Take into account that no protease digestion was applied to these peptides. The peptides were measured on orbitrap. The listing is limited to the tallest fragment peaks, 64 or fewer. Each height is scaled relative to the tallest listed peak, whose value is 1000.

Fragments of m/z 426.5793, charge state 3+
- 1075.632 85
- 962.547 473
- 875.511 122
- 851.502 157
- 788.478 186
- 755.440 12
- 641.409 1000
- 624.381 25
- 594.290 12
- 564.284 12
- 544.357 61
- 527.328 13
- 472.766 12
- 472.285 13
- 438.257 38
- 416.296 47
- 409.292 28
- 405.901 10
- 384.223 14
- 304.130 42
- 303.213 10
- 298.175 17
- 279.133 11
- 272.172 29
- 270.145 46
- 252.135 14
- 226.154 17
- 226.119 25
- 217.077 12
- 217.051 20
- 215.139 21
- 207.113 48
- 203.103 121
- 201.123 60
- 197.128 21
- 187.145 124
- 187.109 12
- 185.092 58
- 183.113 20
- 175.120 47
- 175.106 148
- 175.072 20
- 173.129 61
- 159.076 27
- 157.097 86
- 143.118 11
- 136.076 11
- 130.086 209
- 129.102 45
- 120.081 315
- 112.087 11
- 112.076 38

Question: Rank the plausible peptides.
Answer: TTISSFPQLKR (confidence 99%)

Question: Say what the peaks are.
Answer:
m/z 112.087: immonium R-NH3
m/z 120.081: immonium F
m/z 173.129: internal IS-CO
m/z 175.072: internal SS
m/z 175.106: a(2)
m/z 175.120: y(1)
m/z 183.113: internal IS-H2O
m/z 185.092: b(2)-H2O
m/z 187.145: internal TI-CO
m/z 197.128: internal TI-H2O
m/z 201.123: internal IS
m/z 203.103: b(2)
m/z 215.139: internal TI
m/z 226.119: internal PQ
m/z 298.175: b(3)-H2O
m/z 303.213: y(2)
m/z 416.296: y(3)
m/z 438.257: y(7)++
m/z 472.766: y(8)-H2O++
m/z 527.328: y(4)-NH3
m/z 544.357: y(4)
m/z 624.381: y(5)-NH3
m/z 641.409: y(5)
m/z 788.478: y(6)
m/z 875.511: y(7)
m/z 962.547: y(8)
m/z 1075.632: y(9)